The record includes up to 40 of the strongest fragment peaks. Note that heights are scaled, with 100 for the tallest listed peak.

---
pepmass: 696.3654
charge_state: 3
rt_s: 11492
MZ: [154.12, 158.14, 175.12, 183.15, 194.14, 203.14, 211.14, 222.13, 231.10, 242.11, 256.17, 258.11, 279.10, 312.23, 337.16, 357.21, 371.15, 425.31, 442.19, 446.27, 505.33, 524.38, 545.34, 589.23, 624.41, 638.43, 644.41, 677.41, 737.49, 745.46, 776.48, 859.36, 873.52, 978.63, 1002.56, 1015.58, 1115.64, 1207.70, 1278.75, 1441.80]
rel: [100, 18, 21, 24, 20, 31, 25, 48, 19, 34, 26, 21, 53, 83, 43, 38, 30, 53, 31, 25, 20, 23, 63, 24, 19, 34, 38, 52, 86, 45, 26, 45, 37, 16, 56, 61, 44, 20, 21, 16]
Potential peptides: {"[+42.0106]-AQEAM[+15.9949]AQAIIEQTVVSLAR": "99%"}
Mods: acetylation on the N-terminus and oxidation on M5 | Molecular formula: C88H151N25O31S | Monoisotopic mass: 2086.0729 Da | Mass error: +0.7 ppm | Explained intensity: 33% | Bond coverage: 13 of 18 | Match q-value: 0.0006 | From protein: Thioredoxin domain-containing protein (CHLRE_01g037800v5, A8HMA7) | Protein positions: 2-20 | Precursor neutral mass: 2086.074 Da | Stretches of unproven order: A1-Q2, A6-A8, S16-A18
Assigned peaks:
m/z 175.12: y1
m/z 446.27: y4
m/z 545.34: y5
m/z 644.41: y6
m/z 745.46: y7
m/z 873.52: y8
m/z 1002.56: y9
m/z 1115.64: y10
m/z 242.11: b2
m/z 371.15: b3
m/z 442.19: b4
m/z 589.23: b5
m/z 859.36: b8

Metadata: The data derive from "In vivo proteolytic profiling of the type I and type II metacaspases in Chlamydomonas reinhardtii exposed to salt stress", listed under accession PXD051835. Source species: Chlamydomonas reinhardtii. Digested with trypsin. Run on Q Exactive HF, fragmented with HCD.